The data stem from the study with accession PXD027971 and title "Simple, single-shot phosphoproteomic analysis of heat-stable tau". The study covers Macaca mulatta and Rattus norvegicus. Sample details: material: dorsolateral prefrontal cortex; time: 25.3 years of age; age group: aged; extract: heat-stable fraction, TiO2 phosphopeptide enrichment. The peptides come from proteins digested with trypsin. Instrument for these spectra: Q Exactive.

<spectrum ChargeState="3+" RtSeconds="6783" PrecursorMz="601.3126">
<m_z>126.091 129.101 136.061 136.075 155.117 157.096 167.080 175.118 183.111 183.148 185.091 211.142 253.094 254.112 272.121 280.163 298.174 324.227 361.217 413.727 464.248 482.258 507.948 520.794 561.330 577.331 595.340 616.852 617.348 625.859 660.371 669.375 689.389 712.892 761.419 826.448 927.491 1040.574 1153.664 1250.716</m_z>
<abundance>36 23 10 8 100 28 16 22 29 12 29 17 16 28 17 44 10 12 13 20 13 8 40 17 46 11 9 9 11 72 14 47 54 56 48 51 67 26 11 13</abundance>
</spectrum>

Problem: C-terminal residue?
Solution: Arginine, symbol R.

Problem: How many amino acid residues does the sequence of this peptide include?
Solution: 16 residues long.

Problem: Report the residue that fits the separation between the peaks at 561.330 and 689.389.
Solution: A residue mass of 128.059, that of glutamine (Q), matches the observed gap of 128.059.

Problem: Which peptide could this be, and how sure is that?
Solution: S[+79.9663]LPSSPLLTHQSISVR, high

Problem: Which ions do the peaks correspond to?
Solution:
157.096 → PS-28 internal
167.080 → PS-18 internal
175.118 → y1
183.111 → b2-98
183.148 → LP-28 internal
185.091 → PS internal
211.142 → LP internal
253.094 → a2
254.112 → PSS-18 internal
272.121 → PSS internal
280.163 → b3-98
298.174 → LPS internal
324.227 → PLL internal
361.217 → y3
413.727 → y7^2
464.248 → y8^2
482.258 → PSSPL internal
507.948 → y14^3
520.794 → y9^2
561.330 → y5
577.331 → y10^2
595.340 → PSSPLL internal
616.852 → y11-18^2
617.348 → y11-17^2
625.859 → y11^2
660.371 → y12-18^2
669.375 → y12^2
689.389 → y6
712.892 → y13^2
761.419 → y14^2
826.448 → y7
927.491 → y8
1040.574 → y9
1153.664 → y10
1250.716 → y11